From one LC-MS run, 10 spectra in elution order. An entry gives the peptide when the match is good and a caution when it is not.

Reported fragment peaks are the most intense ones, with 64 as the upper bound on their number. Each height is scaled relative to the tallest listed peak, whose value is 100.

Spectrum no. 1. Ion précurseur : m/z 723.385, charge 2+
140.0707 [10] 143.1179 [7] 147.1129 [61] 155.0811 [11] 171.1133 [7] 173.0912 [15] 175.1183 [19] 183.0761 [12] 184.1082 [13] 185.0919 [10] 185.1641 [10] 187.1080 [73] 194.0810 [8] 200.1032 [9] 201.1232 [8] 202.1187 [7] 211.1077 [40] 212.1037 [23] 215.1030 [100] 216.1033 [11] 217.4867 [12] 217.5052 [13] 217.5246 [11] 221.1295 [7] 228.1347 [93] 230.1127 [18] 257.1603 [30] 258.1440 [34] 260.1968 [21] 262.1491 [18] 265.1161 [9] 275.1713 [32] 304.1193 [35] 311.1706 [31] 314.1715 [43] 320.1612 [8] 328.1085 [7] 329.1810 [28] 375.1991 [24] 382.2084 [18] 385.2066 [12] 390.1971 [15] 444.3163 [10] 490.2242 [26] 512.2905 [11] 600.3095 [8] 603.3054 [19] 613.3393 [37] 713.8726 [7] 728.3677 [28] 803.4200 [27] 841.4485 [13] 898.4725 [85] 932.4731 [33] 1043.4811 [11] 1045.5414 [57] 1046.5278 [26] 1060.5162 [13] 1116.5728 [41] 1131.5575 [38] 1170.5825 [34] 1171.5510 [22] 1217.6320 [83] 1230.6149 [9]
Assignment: VQTAFGLDTHLSR via the M+1 peak
Conf.: 99%
Runners-up: none found
PTMs: none
Formula: C63H101N19O20
Intensity explained: 39%
Protein's organism: Bos taurus
Peak labels: y1 (175.1183) | b2-NH3 (211.1077) | b2 (228.1347) | y2 (262.1491) | b3-H2O (311.1706) | internal TAF (320.1612) | b3 (329.1810) | b4-H2O (382.2084) | y4 (512.2905) | y11-H2O++ (600.3095) | y5 (613.3393) | parent-H2O++ (713.8726) | y6 (728.3677) | y7 (841.4485) | y8 (898.4725) | y9 (1045.5414) | y10 (1116.5728) | y11 (1217.6320)

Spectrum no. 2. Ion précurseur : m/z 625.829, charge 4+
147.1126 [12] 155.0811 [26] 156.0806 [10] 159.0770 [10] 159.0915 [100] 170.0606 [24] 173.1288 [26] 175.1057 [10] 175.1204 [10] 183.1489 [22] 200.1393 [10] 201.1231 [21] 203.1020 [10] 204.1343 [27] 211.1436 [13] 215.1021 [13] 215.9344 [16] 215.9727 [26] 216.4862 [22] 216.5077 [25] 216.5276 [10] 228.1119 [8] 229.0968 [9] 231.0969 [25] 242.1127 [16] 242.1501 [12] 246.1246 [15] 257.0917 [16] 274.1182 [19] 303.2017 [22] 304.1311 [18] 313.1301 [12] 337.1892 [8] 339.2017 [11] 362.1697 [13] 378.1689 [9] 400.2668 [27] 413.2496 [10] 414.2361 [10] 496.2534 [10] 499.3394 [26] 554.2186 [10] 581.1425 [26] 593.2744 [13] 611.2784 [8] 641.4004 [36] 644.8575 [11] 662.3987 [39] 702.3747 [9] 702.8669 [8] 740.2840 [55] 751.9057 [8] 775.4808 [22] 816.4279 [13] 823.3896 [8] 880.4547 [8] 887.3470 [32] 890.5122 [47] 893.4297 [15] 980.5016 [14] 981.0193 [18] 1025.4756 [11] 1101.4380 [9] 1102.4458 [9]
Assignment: unidentified

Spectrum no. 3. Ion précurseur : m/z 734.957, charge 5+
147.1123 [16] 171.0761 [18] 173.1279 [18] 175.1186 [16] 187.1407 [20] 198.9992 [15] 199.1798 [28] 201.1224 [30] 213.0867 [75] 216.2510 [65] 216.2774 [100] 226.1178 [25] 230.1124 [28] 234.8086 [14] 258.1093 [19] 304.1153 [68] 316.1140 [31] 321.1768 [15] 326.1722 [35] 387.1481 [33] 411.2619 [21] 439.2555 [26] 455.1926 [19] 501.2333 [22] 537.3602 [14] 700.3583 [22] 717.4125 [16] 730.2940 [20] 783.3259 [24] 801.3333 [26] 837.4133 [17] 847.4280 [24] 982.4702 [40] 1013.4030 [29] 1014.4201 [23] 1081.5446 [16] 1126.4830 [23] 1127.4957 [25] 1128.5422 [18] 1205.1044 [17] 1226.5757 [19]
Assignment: TSSPQNDAPDLILSTQGQ(deam)SGDKWQYLHHELSSK via the M+2 peak
Conf.: 25%
Runners-up: TSSPQNDAPDLILSTQ(deam)GQSGDKWQYLHHELSSK via the M+2 peak, probability 25%; TSSPQNDAPDLILSTQGQSGDKWQ(deam)YLHHELSSK via the M+2 peak, probability 25%; TSSPQNDAPDLILSTQGQSGDKWQYLHHELSSK via the M+3 peak, probability 15%
Either deamidation, or the instrument picked a heavier isotope.
Protein's organism: Bos taurus
Peak labels, assuming the first: y1 (147.1123) | b2-H2O (171.0761) | b3-H2O (258.1093) | y3 (321.1768) | internal PDLI (439.2555) | b5 (501.2333) | y6 (700.3583) | b7 (730.2940) | b8-H2O (783.3259) | b8 (801.3333) | y7 (837.4133) | b10 (1013.4030) | b11 (1126.4830) | b11 iso1 (1127.4957)

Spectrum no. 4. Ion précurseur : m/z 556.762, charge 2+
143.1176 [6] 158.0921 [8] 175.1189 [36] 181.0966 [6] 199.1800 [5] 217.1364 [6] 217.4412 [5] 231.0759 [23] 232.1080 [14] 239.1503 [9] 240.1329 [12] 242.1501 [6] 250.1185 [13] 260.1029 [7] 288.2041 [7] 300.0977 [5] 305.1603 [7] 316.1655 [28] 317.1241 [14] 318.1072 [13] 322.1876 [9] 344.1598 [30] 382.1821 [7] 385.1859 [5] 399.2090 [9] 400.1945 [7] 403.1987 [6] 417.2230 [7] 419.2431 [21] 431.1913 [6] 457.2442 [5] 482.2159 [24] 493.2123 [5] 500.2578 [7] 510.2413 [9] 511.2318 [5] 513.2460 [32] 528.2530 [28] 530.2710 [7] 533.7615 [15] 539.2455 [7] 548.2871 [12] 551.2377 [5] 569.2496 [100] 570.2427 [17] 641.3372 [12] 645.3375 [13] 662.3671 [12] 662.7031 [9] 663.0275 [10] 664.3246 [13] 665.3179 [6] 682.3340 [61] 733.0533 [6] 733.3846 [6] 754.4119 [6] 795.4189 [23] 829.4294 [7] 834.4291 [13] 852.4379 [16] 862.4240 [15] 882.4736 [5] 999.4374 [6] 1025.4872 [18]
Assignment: N(-nh3)YGLLSC(cam)FR
Conf.: 75%
Runners-up: none found
Peak labels: y1-NH3 (158.0921) | y1 (175.1189) | b3-H2O (300.0977) | y2-NH3 (305.1603) | b3 (318.1072) | y2 (322.1876) | a4 (403.1987) | b4 (431.1913) | y3 (482.2159) | y4-H2O (551.2377) | y4 (569.2496) | y5-H2O (664.3246) | y5 (682.3340) | y6 (795.4189) | y7-H2O (834.4291) | y7 (852.4379)

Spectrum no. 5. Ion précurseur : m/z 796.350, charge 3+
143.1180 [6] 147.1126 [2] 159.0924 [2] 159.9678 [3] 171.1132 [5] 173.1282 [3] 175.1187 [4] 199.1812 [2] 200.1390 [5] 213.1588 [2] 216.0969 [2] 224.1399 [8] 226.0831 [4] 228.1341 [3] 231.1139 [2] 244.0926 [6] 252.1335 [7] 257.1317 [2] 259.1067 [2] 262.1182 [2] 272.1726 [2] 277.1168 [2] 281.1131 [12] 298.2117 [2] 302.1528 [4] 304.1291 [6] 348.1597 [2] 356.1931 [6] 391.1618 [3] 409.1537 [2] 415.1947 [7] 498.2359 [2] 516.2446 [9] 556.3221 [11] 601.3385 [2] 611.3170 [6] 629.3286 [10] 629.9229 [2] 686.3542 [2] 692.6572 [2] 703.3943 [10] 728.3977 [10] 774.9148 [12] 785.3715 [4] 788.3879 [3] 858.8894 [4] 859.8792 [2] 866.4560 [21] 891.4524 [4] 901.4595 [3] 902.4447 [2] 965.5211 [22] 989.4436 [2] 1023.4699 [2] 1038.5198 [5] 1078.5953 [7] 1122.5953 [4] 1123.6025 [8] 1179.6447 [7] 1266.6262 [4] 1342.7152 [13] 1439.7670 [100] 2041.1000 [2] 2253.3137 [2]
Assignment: AVMVSHYIHDLSSEM(ox)FNEFD
Conf.: 90%
Runners-up: none found
PTMs: oxidation on M15
Formula: C105H151N25O35S2
Intensity explained: 12%
Peak labels: a2 (143.1180) | b2 (171.1132) | y2 (281.1131) | b3 (302.1528) | b14++ (785.3715) | b15++ (858.8894) | b8 (901.4595) | b17++ (989.4436) | b9 (1038.5198) | b11 (1266.6262)

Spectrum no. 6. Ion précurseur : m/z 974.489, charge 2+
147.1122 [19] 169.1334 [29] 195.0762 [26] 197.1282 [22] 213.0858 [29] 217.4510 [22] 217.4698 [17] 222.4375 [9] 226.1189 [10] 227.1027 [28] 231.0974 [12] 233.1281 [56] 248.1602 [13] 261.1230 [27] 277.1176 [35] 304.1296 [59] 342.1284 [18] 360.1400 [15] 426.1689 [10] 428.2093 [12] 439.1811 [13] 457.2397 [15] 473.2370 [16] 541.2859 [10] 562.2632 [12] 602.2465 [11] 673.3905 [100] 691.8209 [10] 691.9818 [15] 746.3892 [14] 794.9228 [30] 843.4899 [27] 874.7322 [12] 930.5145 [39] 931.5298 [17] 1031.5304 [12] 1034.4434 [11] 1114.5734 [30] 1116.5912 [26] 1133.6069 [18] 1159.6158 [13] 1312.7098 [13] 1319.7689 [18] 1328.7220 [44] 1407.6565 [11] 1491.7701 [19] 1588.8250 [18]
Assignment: ETEPYP(ox)VWSGLPSLQTK
Conf.: 70%
Runners-up: none found
Peak labels: y1 (147.1122) | b2-H2O (213.0858) | internal EP (227.1027) | b2 (231.0974) | internal PY-CO (233.1281) | y2 (248.1602) | internal PY (261.1230) | internal YP(ox) (277.1176) | b3-H2O (342.1284) | b3 (360.1400) | b4-H2O (439.1811) | internal PYP(ox)V (473.2370) | internal YP(ox)VW (562.2632) | b5-H2O (602.2465) | y6 (673.3905) | y13++ (746.3892) | y14++ (794.9228) | y8 (843.4899) | y9 (930.5145) | y10 (1116.5912) | y12 (1328.7220) | y13 (1491.7701) | y14 (1588.8250)

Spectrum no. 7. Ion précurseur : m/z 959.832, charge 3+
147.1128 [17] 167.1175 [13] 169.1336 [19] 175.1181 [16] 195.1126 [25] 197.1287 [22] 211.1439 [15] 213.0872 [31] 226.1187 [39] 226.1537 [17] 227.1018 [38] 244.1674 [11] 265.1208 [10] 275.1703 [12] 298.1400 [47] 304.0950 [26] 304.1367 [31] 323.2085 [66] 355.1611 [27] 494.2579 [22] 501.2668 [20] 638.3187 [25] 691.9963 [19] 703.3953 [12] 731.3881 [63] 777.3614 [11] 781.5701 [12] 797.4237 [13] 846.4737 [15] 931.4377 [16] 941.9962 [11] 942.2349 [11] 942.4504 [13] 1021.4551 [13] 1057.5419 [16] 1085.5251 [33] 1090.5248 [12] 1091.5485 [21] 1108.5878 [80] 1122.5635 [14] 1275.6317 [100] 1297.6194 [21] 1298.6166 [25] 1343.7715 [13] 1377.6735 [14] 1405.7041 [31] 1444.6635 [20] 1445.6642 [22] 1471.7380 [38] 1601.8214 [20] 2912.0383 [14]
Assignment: IPSKDPLEEVPEAPVPSNMSTAADLLR via the M+1 peak
Conf.: 90%
Runners-up: none found
PTMs: none
Formula: C125H206N32O43S
Intensity explained: 34%
Protein's organism: Bos taurus
Peak labels: y1 (175.1181) | b2 (211.1439) | internal PEA (298.1400) | internal PEAPV (494.2579) | y12++ (638.3187) | y8 (846.4737) | y10 (1091.5485) | b10 (1108.5878) | y12 (1275.6317) | b13 (1405.7041) | y14 (1471.7380) | b15 (1601.8214)

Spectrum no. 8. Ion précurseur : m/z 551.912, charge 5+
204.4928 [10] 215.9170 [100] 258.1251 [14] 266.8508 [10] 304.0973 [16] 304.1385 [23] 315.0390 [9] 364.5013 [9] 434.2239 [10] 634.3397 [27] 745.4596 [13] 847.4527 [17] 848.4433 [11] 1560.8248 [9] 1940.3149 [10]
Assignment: VSRPHPSDHPLLILFVVGGVTVSEAK via the M+1 peak
Conf.: 60%
Runners-up: none found
Peak labels: y4 (434.2239) | y6 (634.3397) | y9 (847.4527)

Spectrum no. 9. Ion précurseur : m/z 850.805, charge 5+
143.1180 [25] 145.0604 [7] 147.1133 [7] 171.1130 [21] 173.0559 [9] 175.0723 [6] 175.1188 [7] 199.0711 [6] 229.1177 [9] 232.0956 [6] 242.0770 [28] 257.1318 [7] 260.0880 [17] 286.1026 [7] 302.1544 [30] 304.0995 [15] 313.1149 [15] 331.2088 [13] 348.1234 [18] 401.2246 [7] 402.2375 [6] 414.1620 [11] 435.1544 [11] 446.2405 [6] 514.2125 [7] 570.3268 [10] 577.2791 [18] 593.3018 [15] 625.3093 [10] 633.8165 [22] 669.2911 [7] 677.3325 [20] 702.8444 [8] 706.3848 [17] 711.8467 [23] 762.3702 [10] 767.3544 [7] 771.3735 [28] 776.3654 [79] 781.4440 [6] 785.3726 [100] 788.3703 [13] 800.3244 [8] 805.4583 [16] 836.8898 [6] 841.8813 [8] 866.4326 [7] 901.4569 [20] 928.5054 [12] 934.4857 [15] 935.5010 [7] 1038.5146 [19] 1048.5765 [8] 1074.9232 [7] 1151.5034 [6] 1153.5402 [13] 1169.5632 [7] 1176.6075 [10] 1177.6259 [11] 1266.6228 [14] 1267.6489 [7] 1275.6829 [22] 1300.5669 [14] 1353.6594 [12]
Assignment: DGSATSGEDYHPVSEEIEFKEGETQHIVEIEVIFDGVR via the M+2 peak
Conf.: 90%
Runners-up: none found
PTMs: none
Formula: C185H279N47O68
Intensity explained: 23%
Protein's organism: Bos taurus
Peak labels: a2 (145.0604) | b2 (173.0559) | y1 (175.1188) | a3 (232.0956) | b3-H2O (242.0770) | b3 (260.0880) | b4-H2O (313.1149) | y3 (331.2088) | b5-H2O (414.1620) | y4 (446.2405) | y5 (593.3018) | y6 (706.3848) | y7 (805.4583) | y8 (934.4857) | y10 (1176.6075) | y11 (1275.6829)

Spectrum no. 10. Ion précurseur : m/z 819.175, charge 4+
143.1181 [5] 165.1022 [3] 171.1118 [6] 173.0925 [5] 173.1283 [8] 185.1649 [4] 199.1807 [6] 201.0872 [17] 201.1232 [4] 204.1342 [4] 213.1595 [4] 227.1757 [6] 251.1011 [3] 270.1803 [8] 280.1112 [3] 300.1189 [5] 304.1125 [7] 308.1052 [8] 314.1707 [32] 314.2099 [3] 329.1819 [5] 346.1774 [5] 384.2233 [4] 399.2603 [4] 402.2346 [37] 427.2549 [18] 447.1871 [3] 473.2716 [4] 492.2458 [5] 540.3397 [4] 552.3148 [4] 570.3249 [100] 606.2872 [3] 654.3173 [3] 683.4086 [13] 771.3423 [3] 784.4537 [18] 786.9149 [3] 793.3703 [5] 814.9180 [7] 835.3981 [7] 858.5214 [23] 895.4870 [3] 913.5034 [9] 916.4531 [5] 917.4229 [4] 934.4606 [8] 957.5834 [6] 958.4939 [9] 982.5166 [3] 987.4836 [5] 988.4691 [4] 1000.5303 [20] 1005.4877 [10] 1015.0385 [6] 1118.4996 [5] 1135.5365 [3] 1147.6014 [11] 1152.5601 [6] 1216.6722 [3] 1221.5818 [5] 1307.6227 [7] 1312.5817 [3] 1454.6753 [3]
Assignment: SQLQLLALDGHLYAVGGEC(cam)LLSVERYDPR via the M+1 peak
Conf.: 30%
Runners-up: none found
Peak labels: internal LLS (314.2099) | b3 (329.1819) | b5-H2O (552.3148) | b5 (570.3249) | b6 (683.4086) | y6 (835.3981)

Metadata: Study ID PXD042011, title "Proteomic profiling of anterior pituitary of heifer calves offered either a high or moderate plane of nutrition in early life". Taxon: Bos taurus. Conditions of this sample: material: anterior pituitary; time: 21 weeks of age. For digestion, trypsin was used. Mass spectrometer: Q Exactive HF. Fragmentation method: HCD.